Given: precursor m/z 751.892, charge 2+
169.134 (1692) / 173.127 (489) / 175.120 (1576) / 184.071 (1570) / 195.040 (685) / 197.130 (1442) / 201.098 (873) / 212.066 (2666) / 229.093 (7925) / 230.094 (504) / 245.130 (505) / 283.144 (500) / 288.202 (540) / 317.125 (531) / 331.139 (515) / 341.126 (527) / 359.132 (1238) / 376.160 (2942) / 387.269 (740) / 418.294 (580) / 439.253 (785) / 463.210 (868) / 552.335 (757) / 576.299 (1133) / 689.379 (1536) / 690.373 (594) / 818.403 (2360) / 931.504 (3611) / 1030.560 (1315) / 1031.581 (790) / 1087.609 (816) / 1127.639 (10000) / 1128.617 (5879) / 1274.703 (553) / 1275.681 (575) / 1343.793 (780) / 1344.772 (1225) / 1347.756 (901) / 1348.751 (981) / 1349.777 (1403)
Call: NNFPVIEIVQC[+71.0371]R
Certainty: 70%
Measured neutral mass: 1501.769 Da
Ions assigned: int. PV-CO 169.134; y1 175.120; int. PV 197.130; a2 201.098; b2-NH3 212.066; b2 229.093; b2 iso1 230.094; int. FP 245.130; b3-NH3 359.132; b3 376.160; int. PVIE 439.253; y4 576.299; y5 689.379; y6 818.403; y7 931.504; y8 1030.560; y9 1127.639; y10 1274.703

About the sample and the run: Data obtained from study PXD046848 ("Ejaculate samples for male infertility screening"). Taxon: Homo sapiens. Sample details: material: spermatozoa; clinical group: healthy normozoospermic fertile. Digest: trypsin. Measurements were performed with Q Exactive HF as the instrument.